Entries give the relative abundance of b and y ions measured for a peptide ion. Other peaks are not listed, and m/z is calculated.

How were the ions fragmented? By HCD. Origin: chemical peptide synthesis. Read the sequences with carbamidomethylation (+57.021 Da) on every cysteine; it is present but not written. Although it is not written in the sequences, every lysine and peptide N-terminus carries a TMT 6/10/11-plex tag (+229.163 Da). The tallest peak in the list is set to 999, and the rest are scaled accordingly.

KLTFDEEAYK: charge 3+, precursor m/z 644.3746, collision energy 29
mz[294.218]=20 [b1++] | mz[350.760]=50 [b2++] | mz[376.276]=150 [y1] | mz[401.284]=170 [b3++] | mz[474.818]=140 [b4++] | mz[532.331]=999 [b5++] | mz[539.339]=230 [y2] | mz[596.853]=340 [b6++] | mz[610.376]=270 [y3] | mz[661.374]=549 [b7++] |
mz[696.892]=490 [b8++] | mz[739.419]=150 [y4] | mz[778.424]=100 [b9++] | mz[868.461]=350 [y5] | mz[983.488]=90 [y6] | mz[1130.557]=50 [y7] | mz[1231.604]=20 [y8]

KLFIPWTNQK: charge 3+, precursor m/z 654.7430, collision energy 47
mz[294.218]=539 [b1++] | mz[350.760]=889 [b2++] | mz[376.276]=579 [y1] | mz[424.294]=999 [b3++] | mz[480.836]=180 [b4++] | mz[504.334]=210 [y2] | mz[587.428]=440 [b1] | mz[618.377]=240 [y3] | mz[700.512]=300 [b2] | mz[719.425]=280 [y4] |
mz[847.581]=240 [b3] | mz[905.504]=100 [y5] | mz[960.665]=80 [b4] | mz[1002.557]=100 [y6]

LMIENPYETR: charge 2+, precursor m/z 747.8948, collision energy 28
mz[175.119]=260 [y1] | mz[276.167]=999 [y2] | mz[343.254]=599 [b1] | mz[474.295]=320 [b2] | mz[568.273]=20 [y4] | mz[587.379]=260 [b3] | mz[665.325]=170 [y5] | mz[716.421]=420 [b4] | mz[779.368]=330 [y6] | mz[830.464]=539 [b5] |
mz[908.411]=180 [y7] | mz[927.517]=20 [b6] | mz[1021.495]=170 [y8] | mz[1090.580]=80 [b7] | mz[1152.535]=360 [y9] | mz[1219.623]=420 [b8] | mz[1320.671]=80 [b9]

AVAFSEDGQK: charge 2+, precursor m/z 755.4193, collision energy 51
mz[301.207]=999 [b1] | mz[376.276]=130 [y1] | mz[400.276]=480 [b2] | mz[471.313]=250 [b3] | mz[504.334]=20 [y2] | mz[561.356]=70 [y3] | mz[618.381]=40 [b4] | mz[705.413]=10 [b5]

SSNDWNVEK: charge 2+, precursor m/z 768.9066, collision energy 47
mz[317.202]=280 [b1] | mz[376.276]=390 [y1] | mz[404.234]=150 [b2] | mz[505.318]=220 [y2] | mz[518.277]=170 [b3] | mz[604.387]=100 [y3] | mz[633.304]=999 [b4] | mz[718.430]=70 [y4] | mz[819.383]=140 [b5] | mz[904.509]=30 [y5] |
mz[933.426]=200 [b6] | mz[1032.495]=30 [b7]

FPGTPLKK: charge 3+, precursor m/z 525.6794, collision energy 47
mz[367.270]=60 [y2++] | mz[376.276]=709 [y1] | mz[377.239]=999 [b1] | mz[423.812]=30 [y3++] | mz[472.339]=579 [y4++] | mz[474.291]=40 [b2] | mz[522.863]=90 [y5++] | mz[531.313]=170 [b3] | mz[551.373]=100 [y6++] | mz[599.900]=410 [y7++] |
mz[632.361]=170 [b4] | mz[733.534]=80 [y2] | mz[846.618]=40 [y3] | mz[943.670]=150 [y4] | mz[1101.740]=30 [y6] | mz[1198.792]=20 [y7]

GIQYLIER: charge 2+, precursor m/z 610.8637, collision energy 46
mz[175.119]=919 [y1] | mz[287.192]=310 [b1] | mz[304.162]=80 [y2] | mz[400.276]=350 [b2] | mz[417.246]=50 [y3] | mz[528.334]=999 [b3] | mz[691.398]=559 [b4] | mz[693.393]=50 [y5] | mz[804.482]=140 [b5] | mz[821.452]=40 [y6] |
mz[917.566]=10 [b6]

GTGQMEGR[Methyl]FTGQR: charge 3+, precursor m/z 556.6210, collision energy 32
mz[175.119]=310 [y1] | mz[287.192]=30 [b1] | mz[303.178]=20 [y2] | mz[360.199]=50 [y3] | mz[388.239]=30 [b2] | mz[389.720]=20 [y6++] | mz[418.230]=999 [y7++] | mz[445.261]=60 [b3] | mz[461.247]=90 [y4] | mz[482.752]=20 [y8++] |
mz[530.774]=120 [b8++] | mz[573.319]=350 [b4] | mz[604.308]=40 [b9++] | mz[608.315]=220 [y5] | mz[640.812]=80 [y11++] | mz[654.832]=110 [b10++] | mz[683.343]=140 [b11++] | mz[691.336]=30 [y12++] | mz[704.360]=130 [b5] | mz[747.372]=430 [b12++] |
mz[833.402]=280 [b6] | mz[890.424]=40 [b7]

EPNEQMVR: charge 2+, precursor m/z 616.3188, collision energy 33
mz[175.119]=549 [y1] | mz[274.187]=40 [y2] | mz[359.213]=929 [b1] | mz[437.216]=50 [y7++] | mz[533.286]=280 [y4] | mz[570.308]=90 [b3] | mz[662.329]=50 [y5] | mz[699.351]=240 [b4] | mz[827.410]=270 [b5] | mz[873.425]=999 [y7] |
mz[958.450]=280 [b6] | mz[1057.519]=170 [b7]